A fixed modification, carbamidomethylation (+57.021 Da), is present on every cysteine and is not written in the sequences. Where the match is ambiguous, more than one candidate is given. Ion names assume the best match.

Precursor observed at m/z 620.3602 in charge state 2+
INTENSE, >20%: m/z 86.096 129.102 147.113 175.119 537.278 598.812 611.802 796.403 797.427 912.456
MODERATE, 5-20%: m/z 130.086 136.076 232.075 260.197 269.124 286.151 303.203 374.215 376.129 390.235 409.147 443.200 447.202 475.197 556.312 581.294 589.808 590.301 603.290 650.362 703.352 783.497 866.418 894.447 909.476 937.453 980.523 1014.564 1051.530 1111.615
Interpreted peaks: 147.113 -> y1 +K, 260.197 -> y2 +I, 783.497 -> y7, 1014.564 -> y9 +CA, 1111.615 -> y10 +P, 556.312 -> y10++, 796.403 -> b7, 980.523 -> b9 +IA, 129.102 -> y1-H2O, 130.086 -> y1-NH3, 269.124 -> b5-NH3++, 86.096 -> immonium L/I
Proposed sequence: KPCAPLEIAIK (prob. 0.99)
PTMs: only the fixed ones
Elemental formula: C56H98N14O15S
Precursor mass error: +0.1 ppm
Cleavages seen: 6 of 10
Measured neutral mass: 1238.706 Da
Order not shown by the fragments: C3-A4, P5-E7, I8-A9

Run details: The specimen is from Borreliella burgdorferi.